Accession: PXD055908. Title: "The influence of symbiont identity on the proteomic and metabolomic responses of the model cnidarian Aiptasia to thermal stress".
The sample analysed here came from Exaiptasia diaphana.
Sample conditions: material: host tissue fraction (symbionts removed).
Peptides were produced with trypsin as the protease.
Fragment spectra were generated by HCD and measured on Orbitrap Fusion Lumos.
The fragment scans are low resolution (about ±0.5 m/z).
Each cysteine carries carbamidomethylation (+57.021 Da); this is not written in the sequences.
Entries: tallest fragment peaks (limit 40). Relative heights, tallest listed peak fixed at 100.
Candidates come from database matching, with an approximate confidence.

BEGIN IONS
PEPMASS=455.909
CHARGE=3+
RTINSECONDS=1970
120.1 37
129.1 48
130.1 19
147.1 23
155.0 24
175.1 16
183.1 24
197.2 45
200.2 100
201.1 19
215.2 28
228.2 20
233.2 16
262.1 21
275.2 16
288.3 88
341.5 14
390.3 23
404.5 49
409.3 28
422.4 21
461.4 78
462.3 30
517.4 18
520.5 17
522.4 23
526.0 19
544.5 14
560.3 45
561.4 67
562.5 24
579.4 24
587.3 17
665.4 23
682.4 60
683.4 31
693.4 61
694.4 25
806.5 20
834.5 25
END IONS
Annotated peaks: 147.1 [y1 +K], 262.1 [y2 +D], 390.3 [y4 +GA], 461.4 [y5 +A], 560.3 [y6 +V], 409.3 [b4], 522.4 [b5 +L], 579.4 [b6 +G], 693.4 [b7 +N], 806.5 [b8 +I], 517.4 [b11^2+ +VAG], 129.1 [y1-H2O], 561.4 [b6-H2O], 462.3 [y5 iso1], 562.5 [b6-H2O iso1], 694.4 [b7 iso1]
Match: HVGDLGNIVAGADK [high, 99%]
Modified residues: none
Formula: C58H96N18O20
Intensity explained: 43%
Cleavages seen: 10 of 13
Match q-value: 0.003
Protein match: Superoxide dismutase [Cu-Zn] (A0A913WXK9)
Residues: 77-90
Species: Exaiptasia diaphana